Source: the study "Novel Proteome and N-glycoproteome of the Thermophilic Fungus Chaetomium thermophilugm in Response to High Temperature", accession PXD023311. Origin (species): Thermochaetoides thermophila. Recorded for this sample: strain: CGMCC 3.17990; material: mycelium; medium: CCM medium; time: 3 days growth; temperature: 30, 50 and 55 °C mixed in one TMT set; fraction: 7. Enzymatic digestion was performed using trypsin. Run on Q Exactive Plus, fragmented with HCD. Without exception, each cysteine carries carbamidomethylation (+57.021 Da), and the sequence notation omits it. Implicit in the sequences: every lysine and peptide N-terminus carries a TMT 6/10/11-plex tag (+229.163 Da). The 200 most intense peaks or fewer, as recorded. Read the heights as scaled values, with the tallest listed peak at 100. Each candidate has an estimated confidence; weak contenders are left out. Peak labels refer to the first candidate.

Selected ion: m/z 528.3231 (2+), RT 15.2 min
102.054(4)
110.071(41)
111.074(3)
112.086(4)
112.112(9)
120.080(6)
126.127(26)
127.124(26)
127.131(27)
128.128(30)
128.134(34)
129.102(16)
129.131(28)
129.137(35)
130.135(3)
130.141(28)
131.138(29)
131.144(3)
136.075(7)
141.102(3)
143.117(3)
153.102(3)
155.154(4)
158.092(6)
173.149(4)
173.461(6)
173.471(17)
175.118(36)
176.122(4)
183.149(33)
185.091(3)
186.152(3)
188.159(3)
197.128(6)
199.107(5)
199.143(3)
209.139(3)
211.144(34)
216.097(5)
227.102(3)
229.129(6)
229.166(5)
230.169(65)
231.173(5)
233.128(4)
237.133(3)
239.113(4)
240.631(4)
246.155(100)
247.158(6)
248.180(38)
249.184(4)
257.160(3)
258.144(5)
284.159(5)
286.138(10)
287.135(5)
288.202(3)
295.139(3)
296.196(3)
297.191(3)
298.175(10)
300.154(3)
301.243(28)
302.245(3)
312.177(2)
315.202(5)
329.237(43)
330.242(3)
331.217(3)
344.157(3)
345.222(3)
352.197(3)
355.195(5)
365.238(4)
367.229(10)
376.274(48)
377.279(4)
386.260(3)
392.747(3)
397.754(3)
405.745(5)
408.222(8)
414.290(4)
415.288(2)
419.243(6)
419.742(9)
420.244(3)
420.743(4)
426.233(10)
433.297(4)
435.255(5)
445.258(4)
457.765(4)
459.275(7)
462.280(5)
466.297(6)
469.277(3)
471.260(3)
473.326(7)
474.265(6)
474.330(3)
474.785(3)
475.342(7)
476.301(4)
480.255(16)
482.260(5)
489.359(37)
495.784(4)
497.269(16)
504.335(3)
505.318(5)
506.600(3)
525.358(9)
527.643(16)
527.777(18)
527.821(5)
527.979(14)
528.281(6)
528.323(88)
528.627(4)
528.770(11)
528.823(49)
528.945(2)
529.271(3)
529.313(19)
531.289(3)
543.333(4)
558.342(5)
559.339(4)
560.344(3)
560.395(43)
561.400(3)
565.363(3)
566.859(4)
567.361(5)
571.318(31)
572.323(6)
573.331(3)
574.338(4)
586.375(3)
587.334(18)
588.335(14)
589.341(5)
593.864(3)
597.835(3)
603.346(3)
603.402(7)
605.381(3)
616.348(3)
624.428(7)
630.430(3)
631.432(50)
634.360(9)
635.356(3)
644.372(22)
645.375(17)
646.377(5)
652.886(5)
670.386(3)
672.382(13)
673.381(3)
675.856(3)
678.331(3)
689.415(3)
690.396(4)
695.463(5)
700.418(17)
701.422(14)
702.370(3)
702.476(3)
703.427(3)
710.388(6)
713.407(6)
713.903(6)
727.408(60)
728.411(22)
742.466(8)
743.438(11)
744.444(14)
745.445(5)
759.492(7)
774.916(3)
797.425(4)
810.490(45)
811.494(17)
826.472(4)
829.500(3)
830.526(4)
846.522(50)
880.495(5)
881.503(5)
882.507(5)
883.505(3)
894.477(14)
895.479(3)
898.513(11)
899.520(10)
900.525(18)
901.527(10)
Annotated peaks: 112.086 -> immonium R-NH3, 126.127 -> reporter, 127.124 -> reporter, 127.131 -> reporter, 128.128 -> reporter, 128.134 -> reporter, 129.131 -> reporter, 129.137 -> reporter, 130.135 -> reporter, 130.141 -> reporter, 131.138 -> reporter, 131.144 -> reporter, 158.092 -> y1-NH3, 175.118 -> y1, 176.122 -> y1+i, 229.129 -> y2-NH3, 230.169 -> cleaved tag, 231.173 -> cleaved tag+i, 246.155 -> y2, 247.158 -> y2+i, 286.138 -> int VAD, 296.196 -> int PVV, 301.243 -> a1, 302.245 -> a1+i, 329.237 -> b1, 330.242 -> b1+i, 344.157 -> y3-NH3, 482.260 -> int PVVAD, 525.358 -> b3, 528.323 -> p^2, 528.823 -> p^2+i, 531.289 -> y5, 624.428 -> b4, 695.463 -> b5, 710.388 -> y7-NH3, 727.408 -> y7, 728.411 -> y7+i, 810.490 -> b6, 811.494 -> b6+i
Sequences that fit:
1) VPVVADAR [0.99]
Molecular formula: C44[13C]4H83N12[15N]O13 | Monoisotopic mass: 1054.6338 Da | Explained intensity: 41% | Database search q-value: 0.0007 | From protein: Phosphoglycerate mutase-like protein (CTHT_0018690, G0S2W2) | Taxon: Chaetomium thermophilum | Neutral mass: 1054.632 Da